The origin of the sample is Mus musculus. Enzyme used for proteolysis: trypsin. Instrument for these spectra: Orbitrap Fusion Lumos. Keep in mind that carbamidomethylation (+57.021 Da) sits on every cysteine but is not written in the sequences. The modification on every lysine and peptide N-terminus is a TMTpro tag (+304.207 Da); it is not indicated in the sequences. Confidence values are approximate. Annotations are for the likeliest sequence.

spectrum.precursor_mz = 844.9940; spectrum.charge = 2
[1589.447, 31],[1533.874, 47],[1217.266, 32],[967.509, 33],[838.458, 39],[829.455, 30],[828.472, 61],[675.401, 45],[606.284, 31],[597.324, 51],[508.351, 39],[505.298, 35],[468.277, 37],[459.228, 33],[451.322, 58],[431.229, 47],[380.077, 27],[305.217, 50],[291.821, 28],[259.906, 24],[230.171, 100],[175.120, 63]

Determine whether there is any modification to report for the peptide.
No, there is none to report.

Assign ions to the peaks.
451.32 [y1], 597.32 [b2], 305.22 [cleaved tag], 838.46 [b4], 508.35 [y2], 468.28 [b1], 967.51 [b5]

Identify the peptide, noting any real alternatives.
YELQETLGK - very high

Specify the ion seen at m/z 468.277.
Assignment for m/z 468.277: b1, i.e. the first residue (Y), charge 1+.